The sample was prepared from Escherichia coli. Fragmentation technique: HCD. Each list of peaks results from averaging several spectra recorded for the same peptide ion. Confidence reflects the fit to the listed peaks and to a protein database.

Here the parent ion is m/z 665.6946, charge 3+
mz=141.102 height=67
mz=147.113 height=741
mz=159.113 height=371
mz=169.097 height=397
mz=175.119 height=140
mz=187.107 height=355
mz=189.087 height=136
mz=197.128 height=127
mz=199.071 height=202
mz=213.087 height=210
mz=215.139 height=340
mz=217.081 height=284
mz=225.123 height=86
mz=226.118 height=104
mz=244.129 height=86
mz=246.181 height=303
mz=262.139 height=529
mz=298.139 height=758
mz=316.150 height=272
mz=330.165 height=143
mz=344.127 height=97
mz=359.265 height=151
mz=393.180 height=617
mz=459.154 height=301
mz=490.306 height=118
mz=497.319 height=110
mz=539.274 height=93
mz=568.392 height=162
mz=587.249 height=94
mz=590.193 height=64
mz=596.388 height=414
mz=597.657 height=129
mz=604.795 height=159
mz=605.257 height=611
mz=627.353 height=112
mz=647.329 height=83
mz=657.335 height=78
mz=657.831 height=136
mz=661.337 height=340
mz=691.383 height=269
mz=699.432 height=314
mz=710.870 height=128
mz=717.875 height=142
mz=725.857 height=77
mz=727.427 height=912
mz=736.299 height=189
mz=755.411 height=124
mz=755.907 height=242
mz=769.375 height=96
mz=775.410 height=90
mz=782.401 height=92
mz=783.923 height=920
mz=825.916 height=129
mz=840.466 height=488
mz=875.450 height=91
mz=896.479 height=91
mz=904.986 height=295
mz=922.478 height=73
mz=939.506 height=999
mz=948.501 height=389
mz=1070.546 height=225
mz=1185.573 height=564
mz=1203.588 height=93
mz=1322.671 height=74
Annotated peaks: 147.113 = y1; 246.181 = y2; 359.265 = y3; 490.306 = y4; 627.353 = y10++; 691.383 = y12++; 755.411 = y13++; 783.923 = y14++; 840.466 = y15++; 904.986 = y16++; 948.501 = y17++; 187.107 = b2; 316.150 = b3; 875.450 = b16++; 775.410 = y14-NH3++; 896.479 = y16-NH3++; 939.506 = y17-H2O++; 169.097 = b2-H2O; 298.139 = b3-H2O; 159.113 = a2; 189.087 = int SE-CO; 199.071 = int SE-H2O; 217.081 = int SE; 330.165 = int SEL
Proposed sequence: VSELGQGAHVEREIMLVK
Posterior probability: 99%
Modifications: none
Formula: C86H147N25O27S
Bonds covered: 11 of 17
Residues whose order the peaks leave open: G7-A8, H9-I14